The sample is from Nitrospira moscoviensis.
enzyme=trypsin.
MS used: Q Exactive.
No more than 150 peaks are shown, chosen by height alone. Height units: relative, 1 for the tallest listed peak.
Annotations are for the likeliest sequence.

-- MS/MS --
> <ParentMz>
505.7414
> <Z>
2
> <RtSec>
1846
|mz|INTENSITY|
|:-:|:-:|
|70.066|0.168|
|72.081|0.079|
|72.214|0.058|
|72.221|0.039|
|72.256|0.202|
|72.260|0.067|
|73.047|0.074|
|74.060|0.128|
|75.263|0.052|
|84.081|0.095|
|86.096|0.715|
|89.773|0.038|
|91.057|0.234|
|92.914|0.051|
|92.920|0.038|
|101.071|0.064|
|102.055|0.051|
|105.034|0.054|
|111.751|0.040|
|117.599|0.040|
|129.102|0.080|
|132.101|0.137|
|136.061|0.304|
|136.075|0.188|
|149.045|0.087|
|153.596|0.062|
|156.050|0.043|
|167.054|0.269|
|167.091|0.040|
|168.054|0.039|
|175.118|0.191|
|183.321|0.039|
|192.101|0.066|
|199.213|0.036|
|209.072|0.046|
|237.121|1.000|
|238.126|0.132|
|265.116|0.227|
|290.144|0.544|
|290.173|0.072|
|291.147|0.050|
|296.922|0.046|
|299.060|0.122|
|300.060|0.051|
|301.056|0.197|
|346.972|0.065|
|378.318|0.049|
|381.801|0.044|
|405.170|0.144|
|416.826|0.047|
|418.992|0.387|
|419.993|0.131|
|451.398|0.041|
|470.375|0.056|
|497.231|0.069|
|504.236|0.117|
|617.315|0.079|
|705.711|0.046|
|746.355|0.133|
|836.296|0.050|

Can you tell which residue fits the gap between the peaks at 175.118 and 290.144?
A difference of 115.026 is observed; it matches aspartate (D), residue mass 115.027.

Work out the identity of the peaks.
| m/z | ion |
|---|---|
| 72.08 | imm(V) |
| 74.06 | a1 |
| 86.10 | imm(L/I) |
| 102.06 | imm(E) |
| 136.08 | imm(Y) |
| 175.12 | y1 |
| 237.12 | a2 |
| 238.13 | a2 M+1 |
| 265.12 | b2 |
| 290.14 | y2 |
| 291.15 | y2 M+1 |
| 405.17 | y3 |
| 497.23 | p-NH3²⁺ |
| 617.32 | y5 |
| 746.36 | y6 |

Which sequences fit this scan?
- TYEIVN(+0.98)DR, probability 98%